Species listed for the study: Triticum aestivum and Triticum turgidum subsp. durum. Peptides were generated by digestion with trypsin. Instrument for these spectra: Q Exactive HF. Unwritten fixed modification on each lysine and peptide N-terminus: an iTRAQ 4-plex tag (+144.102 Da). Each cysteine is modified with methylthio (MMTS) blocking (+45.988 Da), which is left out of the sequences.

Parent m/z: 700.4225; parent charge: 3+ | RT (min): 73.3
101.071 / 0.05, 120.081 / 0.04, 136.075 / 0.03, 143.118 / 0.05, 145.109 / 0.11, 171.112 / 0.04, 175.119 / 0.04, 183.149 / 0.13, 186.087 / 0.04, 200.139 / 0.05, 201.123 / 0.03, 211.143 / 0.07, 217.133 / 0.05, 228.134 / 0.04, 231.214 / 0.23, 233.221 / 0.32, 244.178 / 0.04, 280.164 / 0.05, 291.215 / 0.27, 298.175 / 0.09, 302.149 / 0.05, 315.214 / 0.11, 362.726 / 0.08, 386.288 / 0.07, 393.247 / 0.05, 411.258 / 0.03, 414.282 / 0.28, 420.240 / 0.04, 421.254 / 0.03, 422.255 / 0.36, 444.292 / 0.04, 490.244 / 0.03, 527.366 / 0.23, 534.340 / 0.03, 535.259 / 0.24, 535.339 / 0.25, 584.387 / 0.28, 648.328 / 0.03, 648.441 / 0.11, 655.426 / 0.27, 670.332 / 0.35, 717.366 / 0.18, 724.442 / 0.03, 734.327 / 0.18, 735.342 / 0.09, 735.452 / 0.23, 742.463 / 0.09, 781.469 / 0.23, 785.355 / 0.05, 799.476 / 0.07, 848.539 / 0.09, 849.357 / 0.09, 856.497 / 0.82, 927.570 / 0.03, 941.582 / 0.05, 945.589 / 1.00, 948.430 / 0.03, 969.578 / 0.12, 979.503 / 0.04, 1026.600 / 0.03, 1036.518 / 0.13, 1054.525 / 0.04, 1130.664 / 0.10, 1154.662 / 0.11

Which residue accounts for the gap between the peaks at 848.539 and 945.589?
Here the gap is 97.050, a match for proline (P) with its residue mass of 97.053.

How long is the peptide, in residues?
19 residues.

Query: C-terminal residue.
Residue: lysine (K).

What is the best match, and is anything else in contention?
{"VAVLGASGGIGQPLSLLMK": "near certain"}

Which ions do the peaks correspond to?
101.071 is immonium Q, 143.118 is internal AV-CO, 145.109 is cleaved tag, 171.112 is internal AV, 183.149 is internal PL-CO, 186.087 is internal GQ, 201.123 is internal LS, 211.143 is internal PL, 228.134 is internal GGI, 244.178 is b1, 280.164 is internal PLS-H2O, 291.215 is y1, 298.175 is internal PLS, 315.214 is b2, 386.288 is a3, 411.258 is internal PLSL, 414.282 is b3, 422.255 is y2, 527.366 is b4, 535.339 is y3, 584.387 is b5, 655.426 is b6, 724.442 is b7-H2O, 735.452 is y5, 742.463 is b7, 781.469 is b8-H2O, 799.476 is b8, 848.539 is y6, 856.497 is b9, 927.570 is y7-H2O, 941.582 is a10, 945.589 is y7, 969.578 is b10, 1026.600 is b11, 1130.664 is y9, 1154.662 is b12
Likely interfering peptide: AGFDISPFGLVDPM(+15.99)SPMR, 3+, precursor 699.68. Ions: 175.119 is y1, 490.244 is y4, 535.259 is b4, 734.327 is y6, 849.357 is y7, 948.430 is y8, 979.503 is b8, 1036.518 is b9